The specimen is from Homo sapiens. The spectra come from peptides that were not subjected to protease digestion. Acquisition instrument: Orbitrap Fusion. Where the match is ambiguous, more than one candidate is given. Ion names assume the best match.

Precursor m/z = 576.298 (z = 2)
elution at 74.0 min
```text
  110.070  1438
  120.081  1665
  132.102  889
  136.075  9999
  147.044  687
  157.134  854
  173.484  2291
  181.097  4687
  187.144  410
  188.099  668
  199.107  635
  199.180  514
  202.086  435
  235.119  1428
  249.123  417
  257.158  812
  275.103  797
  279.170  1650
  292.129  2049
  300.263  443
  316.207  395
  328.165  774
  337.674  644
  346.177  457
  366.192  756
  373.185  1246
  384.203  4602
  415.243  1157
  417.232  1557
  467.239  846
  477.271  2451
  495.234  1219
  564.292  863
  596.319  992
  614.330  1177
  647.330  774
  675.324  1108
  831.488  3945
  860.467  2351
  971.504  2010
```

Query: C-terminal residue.
Residue: leucine or isoleucine (L/I).

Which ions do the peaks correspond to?
* 132.102 = y1
* 279.170 = y2
* 477.271 = y4
* 614.330 = y5
* 860.467 = y7
* 292.129 = b2
* 675.324 = b5
* 596.319 = y5-H2O
* 971.504 = y8-NH3
* 275.103 = b2-NH3
* 647.330 = a5
* 181.097 = int. PT-H2O
* 199.107 = int. PT
* 235.119 = int. HP
* 249.123 = int. TF
* 328.165 = int. PTF-H2O
* 346.177 = int. PTF
* 384.203 = int. FVH
* 110.070 = imm(H)
* 120.081 = imm(F)
* 136.075 = imm(Y)

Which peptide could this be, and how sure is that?
* YQFVHPTFL | very strong, 99%

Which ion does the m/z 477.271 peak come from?
mz=477.271; ion=y4; description=the last 4 residues (PTFL), charge 1+

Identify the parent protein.
Cytoplasmic dynein 2 heavy chain 1 (DYNC2H1, Q8NCM8), residues 2715 to 2723.

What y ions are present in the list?
y1, y2, y4, y5 and y7.